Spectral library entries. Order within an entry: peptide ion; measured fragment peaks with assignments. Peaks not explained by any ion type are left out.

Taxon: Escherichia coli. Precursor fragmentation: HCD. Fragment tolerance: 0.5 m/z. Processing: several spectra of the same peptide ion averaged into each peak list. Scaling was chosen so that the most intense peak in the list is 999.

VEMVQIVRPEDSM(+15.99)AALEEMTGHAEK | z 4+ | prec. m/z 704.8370
(201.17 | 964) [a2+]
(229.12 | 999) [b2+]
(342.15 | 354) [b3-H2O+]
(347.30 | 526) [y3+]
(360.20 | 567) [b3+]
(642.28 | 354) [y6+]
(692.34 | 315) [b12++]
(773.38 | 460) [y7+]
(902.47 | 406) [y8+]
(1031.42 | 761) [y9+]
(1032.49 | 532) [y9+ iso1]
(1144.52 | 409) [y10+]
Confidence in the match: 0.90
Runners-up: VEM(+15.99)VQIVRPEDSMAALEEMTGHAEK, probability 0.05

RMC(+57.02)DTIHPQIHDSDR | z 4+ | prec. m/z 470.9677
(315.30 | 246) [y5++]
(369.14 | 488) [y9+++]
(377.07 | 464) [y3+]
(448.30 | 224) [b3+]
(457.94 | 232) [b7++]
(466.59 | 372) [p-H2O++++]
(484.46 | 999) [y8++]
(492.22 | 547) [y4+]
(553.06 | 257) [y9++]
(563.30 | 496) [b4+]
(570.28 | 245) [b9++]
(627.05 | 237) [b10++]
(629.33 | 432) [y5+]
(664.27 | 434) [b5+]
(742.38 | 465) [y6+]
(777.36 | 504) [b6+]
(778.36 | 295) [b6+ iso1]
(914.42 | 195) [b7+]
(967.51 | 252) [y8+]
Confidence in the match: 0.99